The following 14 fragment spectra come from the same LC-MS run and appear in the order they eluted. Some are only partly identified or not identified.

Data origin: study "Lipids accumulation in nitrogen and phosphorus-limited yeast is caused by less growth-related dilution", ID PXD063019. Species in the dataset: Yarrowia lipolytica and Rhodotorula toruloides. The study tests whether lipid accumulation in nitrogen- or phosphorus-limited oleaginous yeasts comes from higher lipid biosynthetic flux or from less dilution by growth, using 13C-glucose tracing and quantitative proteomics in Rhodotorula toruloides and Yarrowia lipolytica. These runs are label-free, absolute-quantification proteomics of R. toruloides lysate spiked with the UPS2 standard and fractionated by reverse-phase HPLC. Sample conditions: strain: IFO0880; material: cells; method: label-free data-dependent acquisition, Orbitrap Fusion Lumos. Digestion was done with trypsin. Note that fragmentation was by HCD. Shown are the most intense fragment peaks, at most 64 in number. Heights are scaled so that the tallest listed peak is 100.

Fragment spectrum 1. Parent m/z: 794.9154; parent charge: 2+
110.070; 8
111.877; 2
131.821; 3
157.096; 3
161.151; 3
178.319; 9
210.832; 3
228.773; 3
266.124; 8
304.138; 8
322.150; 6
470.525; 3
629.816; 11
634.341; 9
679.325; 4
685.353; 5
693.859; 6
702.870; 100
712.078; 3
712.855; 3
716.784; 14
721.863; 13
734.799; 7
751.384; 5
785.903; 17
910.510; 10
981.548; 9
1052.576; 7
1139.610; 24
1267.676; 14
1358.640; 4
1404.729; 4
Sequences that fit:
* SPHQSAAPRPAGGLDK | 0.95
Modifications: none; Intensity explained: 79%; Protein's organism: Rhodotorula toruloides; Neutral mass: 1587.816 Da
Peak labels: immonium H (110.070); a2 (157.096); int(HQ) (266.124); b3-H2O (304.138); b3 (322.150); y13^2 (634.341); b7 (679.325); y14-H2O^2 (693.859); y14^2 (702.870); b15-H2O^2 (712.855); b15^2 (721.863); y15^2 (751.384); precursor-H2O^2 (785.903); y9 (910.510); y10 (981.548); y11 (1052.576); y12 (1139.610); y13 (1267.676); y14 (1404.729)

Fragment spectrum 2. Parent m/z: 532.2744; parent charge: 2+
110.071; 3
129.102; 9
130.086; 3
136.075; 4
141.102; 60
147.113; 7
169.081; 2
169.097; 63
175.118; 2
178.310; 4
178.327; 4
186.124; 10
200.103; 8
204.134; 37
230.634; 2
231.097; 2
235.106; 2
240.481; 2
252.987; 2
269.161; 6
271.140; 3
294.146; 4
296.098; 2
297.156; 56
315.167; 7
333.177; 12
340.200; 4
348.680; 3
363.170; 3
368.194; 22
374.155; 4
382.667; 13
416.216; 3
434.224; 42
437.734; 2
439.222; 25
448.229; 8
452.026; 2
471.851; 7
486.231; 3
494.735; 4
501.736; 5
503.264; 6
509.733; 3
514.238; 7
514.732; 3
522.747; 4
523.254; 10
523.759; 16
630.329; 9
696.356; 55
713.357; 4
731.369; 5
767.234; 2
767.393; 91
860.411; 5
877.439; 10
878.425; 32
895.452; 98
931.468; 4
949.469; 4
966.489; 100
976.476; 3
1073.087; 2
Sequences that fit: no confident match
Neutral mass: 1062.534 Da

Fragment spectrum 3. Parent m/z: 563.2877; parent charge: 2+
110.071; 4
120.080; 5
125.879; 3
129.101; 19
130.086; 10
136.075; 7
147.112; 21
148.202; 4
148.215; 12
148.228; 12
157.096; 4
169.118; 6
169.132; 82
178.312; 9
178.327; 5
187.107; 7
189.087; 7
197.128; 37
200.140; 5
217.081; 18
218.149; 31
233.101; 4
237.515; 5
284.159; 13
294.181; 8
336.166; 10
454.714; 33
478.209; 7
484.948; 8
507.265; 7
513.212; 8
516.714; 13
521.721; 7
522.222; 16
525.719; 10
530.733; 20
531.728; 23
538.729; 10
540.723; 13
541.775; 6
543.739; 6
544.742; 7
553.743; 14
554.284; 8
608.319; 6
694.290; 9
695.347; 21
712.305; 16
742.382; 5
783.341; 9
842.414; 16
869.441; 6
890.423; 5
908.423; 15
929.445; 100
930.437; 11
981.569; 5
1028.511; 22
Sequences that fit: no peptide assigned
Neutral mass: 1124.561 Da

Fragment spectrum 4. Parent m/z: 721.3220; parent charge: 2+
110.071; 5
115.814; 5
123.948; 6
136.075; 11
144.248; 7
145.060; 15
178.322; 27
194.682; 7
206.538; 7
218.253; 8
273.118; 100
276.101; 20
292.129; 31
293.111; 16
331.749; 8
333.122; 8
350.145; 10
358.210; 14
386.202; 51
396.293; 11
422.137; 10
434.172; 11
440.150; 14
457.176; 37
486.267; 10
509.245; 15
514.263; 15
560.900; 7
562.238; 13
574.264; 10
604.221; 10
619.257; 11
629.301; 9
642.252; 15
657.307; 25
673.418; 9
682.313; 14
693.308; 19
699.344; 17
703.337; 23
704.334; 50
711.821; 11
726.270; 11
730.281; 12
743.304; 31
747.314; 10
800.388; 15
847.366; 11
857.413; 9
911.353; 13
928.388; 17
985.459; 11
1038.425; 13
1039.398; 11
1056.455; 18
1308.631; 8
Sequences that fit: no reliable match
Neutral mass: 1440.629 Da

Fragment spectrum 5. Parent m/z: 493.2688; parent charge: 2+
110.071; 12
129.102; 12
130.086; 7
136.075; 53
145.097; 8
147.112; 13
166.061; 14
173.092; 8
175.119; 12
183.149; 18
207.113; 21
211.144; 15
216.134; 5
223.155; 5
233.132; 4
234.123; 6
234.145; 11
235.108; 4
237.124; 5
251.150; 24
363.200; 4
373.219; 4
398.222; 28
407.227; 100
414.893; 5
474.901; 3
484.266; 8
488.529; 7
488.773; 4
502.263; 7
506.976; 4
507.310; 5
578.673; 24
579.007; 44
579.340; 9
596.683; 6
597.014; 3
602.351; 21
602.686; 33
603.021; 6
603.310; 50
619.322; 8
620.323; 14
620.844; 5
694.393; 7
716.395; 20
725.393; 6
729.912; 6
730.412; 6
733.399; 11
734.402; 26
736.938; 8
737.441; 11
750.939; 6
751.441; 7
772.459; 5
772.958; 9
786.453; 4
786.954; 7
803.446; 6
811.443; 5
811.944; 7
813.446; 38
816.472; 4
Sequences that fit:
* ATPLTETPR | 0.95
Modifications: none; Intensity explained: 33%; Protein's organism: Rhodotorula toruloides; Neutral mass: 984.523 Da
Peak labels: a2 (145.097); b2 (173.092); y1 (175.119); y3 (373.219); y7-H2O^2 (398.222); y7^2 (407.227); precursor-H2O^2 (484.266); y4 (502.263); y5 (603.310); y6 (716.395); y7 (813.446)

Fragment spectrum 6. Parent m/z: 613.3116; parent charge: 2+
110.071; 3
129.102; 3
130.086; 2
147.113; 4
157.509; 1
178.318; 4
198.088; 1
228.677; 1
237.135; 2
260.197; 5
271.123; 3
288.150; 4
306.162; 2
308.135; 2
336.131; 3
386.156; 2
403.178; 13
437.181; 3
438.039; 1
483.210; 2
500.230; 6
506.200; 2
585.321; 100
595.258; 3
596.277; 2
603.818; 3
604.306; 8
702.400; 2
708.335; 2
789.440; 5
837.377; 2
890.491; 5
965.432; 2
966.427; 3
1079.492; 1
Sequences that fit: unknown
Neutral mass: 1224.609 Da

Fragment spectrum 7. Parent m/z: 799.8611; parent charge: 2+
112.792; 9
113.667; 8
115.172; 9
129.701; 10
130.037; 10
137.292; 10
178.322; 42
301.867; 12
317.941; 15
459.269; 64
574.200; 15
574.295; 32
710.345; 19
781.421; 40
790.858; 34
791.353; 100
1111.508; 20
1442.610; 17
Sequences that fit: unassigned
Neutral mass: 1597.708 Da

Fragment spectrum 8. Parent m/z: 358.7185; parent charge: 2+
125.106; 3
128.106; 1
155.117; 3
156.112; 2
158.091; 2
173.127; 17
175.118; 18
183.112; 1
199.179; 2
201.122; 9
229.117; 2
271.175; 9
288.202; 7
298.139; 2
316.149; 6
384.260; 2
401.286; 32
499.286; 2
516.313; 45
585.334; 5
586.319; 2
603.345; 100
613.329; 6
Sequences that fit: unassigned
Neutral mass: 715.422 Da

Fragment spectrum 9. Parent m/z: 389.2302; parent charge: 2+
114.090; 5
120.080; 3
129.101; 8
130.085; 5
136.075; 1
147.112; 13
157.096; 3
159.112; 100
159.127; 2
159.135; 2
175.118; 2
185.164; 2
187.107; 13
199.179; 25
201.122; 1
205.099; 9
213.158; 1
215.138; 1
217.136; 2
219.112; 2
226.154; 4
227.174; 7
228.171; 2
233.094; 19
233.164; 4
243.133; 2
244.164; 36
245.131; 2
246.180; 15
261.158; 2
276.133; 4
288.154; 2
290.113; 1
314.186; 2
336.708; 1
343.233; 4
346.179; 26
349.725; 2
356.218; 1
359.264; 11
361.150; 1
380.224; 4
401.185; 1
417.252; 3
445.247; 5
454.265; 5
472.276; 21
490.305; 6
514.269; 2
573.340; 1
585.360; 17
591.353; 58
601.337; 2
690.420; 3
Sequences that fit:
* SVTMLVK | 0.95
Modifications: none; Intensity explained: 65%; Neutral mass: 776.446 Da
Peak labels: y1-H2O (129.101); y1-NH3 (130.085); y1 (147.112); a2 (159.112); int(LV-CO) (185.164); b2 (187.107); int(VT) (201.122); int(TM-CO) (205.099); int(LV) (213.158); int(ML-CO) (217.136); y2-H2O (228.171); int(TM) (233.094); int(ML) (245.131); y2 (246.180); b3 (288.154); y6-H2O^2 (336.708); int(TML) (346.179); y3 (359.264); precursor-H2O^2 (380.224); b4-H2O (401.185); int(VTML) (445.247); y4 (490.305); b5-H2O (514.269); y5-H2O (573.340); y5 (591.353); y6 (690.420)

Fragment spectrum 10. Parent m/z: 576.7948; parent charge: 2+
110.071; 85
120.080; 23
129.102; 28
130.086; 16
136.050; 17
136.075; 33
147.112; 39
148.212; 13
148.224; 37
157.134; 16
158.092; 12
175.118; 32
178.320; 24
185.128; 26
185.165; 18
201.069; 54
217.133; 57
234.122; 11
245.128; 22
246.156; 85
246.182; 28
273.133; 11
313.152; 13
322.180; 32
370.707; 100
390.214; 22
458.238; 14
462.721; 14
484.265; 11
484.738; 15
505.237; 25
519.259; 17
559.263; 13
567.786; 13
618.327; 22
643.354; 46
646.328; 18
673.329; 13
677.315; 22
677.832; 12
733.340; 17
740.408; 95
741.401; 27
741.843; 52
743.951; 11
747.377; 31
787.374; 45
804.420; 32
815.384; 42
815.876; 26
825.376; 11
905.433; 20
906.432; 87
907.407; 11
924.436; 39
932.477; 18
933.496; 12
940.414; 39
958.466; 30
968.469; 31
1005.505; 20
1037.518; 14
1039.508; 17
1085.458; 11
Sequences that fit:
* IAC(+125.05)PPGTVNR | 0.80
Neutral mass: 1151.575 Da
Peak labels: a2 (157.134); y1-NH3 (158.092); y1 (175.118); b2 (185.128); y6^2 (322.180); y7^2 (370.707); y8^2 (484.738); precursor-H2O^2 (567.786); y6 (643.354); y7 (740.408); y8 (968.469); y9 (1039.508)

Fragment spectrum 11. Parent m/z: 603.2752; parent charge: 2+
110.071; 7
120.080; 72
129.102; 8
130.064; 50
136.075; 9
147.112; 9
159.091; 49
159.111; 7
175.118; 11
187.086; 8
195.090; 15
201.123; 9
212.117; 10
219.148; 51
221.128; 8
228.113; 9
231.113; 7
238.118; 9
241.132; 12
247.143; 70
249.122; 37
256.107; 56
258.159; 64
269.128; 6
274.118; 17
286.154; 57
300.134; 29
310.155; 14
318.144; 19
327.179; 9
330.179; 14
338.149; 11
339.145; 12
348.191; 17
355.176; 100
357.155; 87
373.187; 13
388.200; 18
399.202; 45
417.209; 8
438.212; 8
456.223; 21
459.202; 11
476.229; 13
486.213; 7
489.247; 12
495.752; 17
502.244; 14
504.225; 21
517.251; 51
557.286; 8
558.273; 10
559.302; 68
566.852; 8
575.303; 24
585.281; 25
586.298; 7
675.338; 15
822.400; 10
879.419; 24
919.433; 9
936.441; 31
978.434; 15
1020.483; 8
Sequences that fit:
* DGPGGFEEIER | 0.95
Modifications: none; Intensity explained: 17%; Neutral mass: 1204.536 Da
Peak labels: immonium F (120.080); y1 (175.118); y2-H2O (286.154); y9^2 (517.251); y6 (822.400); y7 (879.419); y8 (936.441)

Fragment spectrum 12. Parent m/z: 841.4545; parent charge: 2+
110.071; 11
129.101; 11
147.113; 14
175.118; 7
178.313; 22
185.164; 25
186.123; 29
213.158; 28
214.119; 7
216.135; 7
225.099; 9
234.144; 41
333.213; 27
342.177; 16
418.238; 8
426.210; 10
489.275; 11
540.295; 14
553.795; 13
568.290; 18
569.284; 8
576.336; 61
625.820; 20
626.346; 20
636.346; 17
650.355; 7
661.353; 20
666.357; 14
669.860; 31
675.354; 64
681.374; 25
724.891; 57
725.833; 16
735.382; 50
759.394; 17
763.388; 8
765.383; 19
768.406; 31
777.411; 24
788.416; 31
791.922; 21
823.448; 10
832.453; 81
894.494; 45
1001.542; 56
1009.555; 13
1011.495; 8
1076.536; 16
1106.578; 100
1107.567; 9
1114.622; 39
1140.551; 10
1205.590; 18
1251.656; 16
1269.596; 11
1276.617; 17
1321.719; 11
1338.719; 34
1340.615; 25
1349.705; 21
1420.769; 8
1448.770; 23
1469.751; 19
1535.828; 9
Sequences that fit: unassigned
Neutral mass: 1680.894 Da
A peptide near this m/z would explain some peaks: NVQAEEM(+15.99)VEFASGVR (2+, m/z 841.40): y1 (175.118); b2 (214.119); b3 (342.177); y4 (418.238); y5 (489.275); y6 (636.346); y9 (1011.495); y12 (1340.615)

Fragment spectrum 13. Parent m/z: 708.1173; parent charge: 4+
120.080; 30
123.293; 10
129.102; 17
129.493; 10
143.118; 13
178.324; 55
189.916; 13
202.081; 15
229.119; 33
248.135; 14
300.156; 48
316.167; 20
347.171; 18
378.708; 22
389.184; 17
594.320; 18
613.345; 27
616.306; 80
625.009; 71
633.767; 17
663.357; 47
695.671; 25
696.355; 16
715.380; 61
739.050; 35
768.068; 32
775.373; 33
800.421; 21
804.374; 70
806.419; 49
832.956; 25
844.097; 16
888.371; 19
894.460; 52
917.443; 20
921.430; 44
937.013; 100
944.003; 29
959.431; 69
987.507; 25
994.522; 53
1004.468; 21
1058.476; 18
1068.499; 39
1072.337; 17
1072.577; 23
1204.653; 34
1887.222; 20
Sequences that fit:
* LDALDSAGVDPATGHALPTASIPGDGVRR | 0.90
Modifications: none; Intensity explained: 39%; Protein's organism: Rhodotorula toruloides; Neutral mass: 2828.440 Da
Peak labels: b2 (229.119); b3 (300.156); y7^2 (378.708); y12^2 (613.345); y19^3 (625.009); y20^3 (663.357); y22^3 (715.380); y23^3 (739.050); y24^3 (768.068); y25^3 (806.419); y26^3 (844.097); y19^2 (937.013); y20^2 (994.522); y22^2 (1072.577)

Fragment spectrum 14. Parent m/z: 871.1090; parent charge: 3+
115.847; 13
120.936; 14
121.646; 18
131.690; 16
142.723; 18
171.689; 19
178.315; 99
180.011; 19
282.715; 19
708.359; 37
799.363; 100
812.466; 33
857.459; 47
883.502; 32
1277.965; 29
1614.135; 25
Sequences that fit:
* RLNETVVAFAEQGLNAVPYYDNK | 0.60
Neutral mass: 2610.305 Da
Peak labels: y6 (799.363); b7 (812.466); b16^2 (857.459); b8 (883.502)